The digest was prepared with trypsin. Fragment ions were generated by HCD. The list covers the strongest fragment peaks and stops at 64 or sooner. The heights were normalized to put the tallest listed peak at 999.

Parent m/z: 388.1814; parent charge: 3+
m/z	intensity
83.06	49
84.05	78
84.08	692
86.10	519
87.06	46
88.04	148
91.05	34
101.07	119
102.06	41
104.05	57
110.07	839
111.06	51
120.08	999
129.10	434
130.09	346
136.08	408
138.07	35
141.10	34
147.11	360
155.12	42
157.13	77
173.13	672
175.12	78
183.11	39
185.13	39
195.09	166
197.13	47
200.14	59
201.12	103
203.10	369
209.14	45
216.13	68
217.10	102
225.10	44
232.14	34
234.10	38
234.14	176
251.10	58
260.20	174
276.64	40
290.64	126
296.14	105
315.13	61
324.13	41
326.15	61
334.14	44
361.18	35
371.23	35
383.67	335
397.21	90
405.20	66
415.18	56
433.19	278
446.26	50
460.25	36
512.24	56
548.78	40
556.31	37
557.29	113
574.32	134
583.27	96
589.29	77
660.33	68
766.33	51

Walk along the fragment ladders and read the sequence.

The precursor's neutral mass is 1161.522 Da, given m/z 388.1814 and charge 3+.

y ions in order from the C-terminus, measured from water plus a proton (19.018):
y1 147.11: +128.09 = K
y2 234.14: +87.03 = S
y3 397.21: +163.07 = Y
y4 512.24: +115.03 = D
y5 583.27: +71.03 = A
Remaining mass between the last y ion and MH+: 579.26 = an unread stretch

b series, read from the N-terminus, starting from a proton (1.007):
b2 195.09: +194.08 = a mass that would fit G + H
b3 296.14: +101.05 = T
b4 433.19: +137.05 = H
b? 766.33: +333.14 = a mass that would fit F + W
Remaining mass between the last b ion and MH+ - H2O: 378.19 = an unread stretch

b 433.19 plus y 583.27 differs from the neutral mass plus two protons by 147.08 = F

These steps get as far as {194.08}THFADYSK, leaving the gaps open.

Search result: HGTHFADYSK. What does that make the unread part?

194.08 = HG (calculated 194.080)
Total: 1161.520 Da calculated, 1161.522 Da from the precursor.

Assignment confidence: 0.99
Annotation:
ion	m/z
y(1)	147.11
y(2)	234.14
y(3)	397.21
y(4)	512.24
y(5)	583.27
b(2)	195.09
b(3)	296.14
b(4)	433.19
b(4)++	217.10
b(5)++	290.64
b(6)++	326.15
b(7)	766.33
b(7)++	383.67
y(1)-H2O	129.10
y(1)-NH3	130.09
y(2)-H2O	216.13
b(4)-H2O	415.18
a(4)	405.20
YS internal	251.10
FAD internal	334.14
immonium K-NH3	84.08
immonium D	88.04
immonium H	110.07
immonium F	120.08
immonium Y	136.08